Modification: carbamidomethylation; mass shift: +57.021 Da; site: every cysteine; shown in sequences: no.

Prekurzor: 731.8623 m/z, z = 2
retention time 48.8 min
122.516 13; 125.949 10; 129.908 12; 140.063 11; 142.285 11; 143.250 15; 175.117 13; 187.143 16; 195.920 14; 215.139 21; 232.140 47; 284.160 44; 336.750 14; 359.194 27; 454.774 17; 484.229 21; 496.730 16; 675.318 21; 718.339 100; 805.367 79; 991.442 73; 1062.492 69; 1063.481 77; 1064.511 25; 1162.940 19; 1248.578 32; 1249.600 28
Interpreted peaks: y1 +R (175.117), y2 +G (232.140), y4 +HD (484.229), y6 +PH (718.339), y7 +S (805.367), y8 +W (991.442), y9 +A (1062.492), y11 +SV (1248.578), y12++ +T (675.318), b2 +IT (215.139), b3-H2O (284.160), a2 (187.143), int TSVA (359.194)
Match: ITSVAWSPHHDGR [99%]
Modifications: none
Intensity explained: 67%
Bonds covered: 9 of 12
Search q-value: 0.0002
Protein: Gem-associated protein 5 (GEMIN5, Q8TEQ6)
Observed mass: 1461.710 Da
Residues whose order the peaks leave open: S3-V4, P8-H9, H10-D11

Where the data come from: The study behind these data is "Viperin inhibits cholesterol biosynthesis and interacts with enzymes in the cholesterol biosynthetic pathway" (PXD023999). Sample source (organism): Homo sapiens. Recorded for this sample: strain: HEK293T; material: cells; genotype: 3x-FLAG empty vector; treatment: anti-FLAG pull-down; extract: anti-FLAG immunoprecipitation. The digest was prepared with trypsin. For these measurements the instrument was Orbitrap Fusion and fragmentation was done by HCD.